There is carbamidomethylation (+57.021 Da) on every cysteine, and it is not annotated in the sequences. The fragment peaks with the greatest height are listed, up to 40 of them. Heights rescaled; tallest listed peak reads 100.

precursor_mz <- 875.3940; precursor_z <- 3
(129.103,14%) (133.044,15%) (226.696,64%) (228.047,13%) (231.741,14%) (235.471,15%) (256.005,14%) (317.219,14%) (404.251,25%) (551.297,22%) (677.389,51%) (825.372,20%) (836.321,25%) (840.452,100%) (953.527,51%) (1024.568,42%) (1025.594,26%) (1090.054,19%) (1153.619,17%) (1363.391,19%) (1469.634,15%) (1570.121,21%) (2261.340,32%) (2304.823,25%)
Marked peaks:
| m/z | ion |
|---|---|
| 317.219 | y3 +GLK |
| 404.251 | y4 +S |
| 677.389 | y7 +SSV |
| 840.452 | y8 +Y |
| 953.527 | y9 +I |
| 1024.568 | y10 +A |
| 1153.619 | y11 +E |
| 551.297 | b5 |
| 825.372 | b7 +NC |
| 836.321 | b14++ |
| 129.103 | y1-H2O |
| 133.044 | imm. C(cam) |
Candidate: EKGHVNCPNDCCEAIYSSVSGLK - 0.90
Modifications: only the fixed ones | Elemental formula: C107H170N32O39S3 | Calculated monoisotopic mass: 2623.1465 Da | Mass error: +5.2 ppm | Cleavages seen: 9 of 22 | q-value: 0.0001 | From protein: Zinc finger protein 512B (ZNF512B, Q96KM6)

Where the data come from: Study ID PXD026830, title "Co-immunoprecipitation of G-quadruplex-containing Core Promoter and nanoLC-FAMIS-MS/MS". Organism: Homo sapiens. Sample conditions: strain: HEK293T; material: nuclear extract; extract: pull-down with biotinylated G4-containing core promoter DNA; treatment: vehicle (DMSO). Digest: trypsin. Which instrument and fragmentation? Orbitrap Exploris 480 and HCD.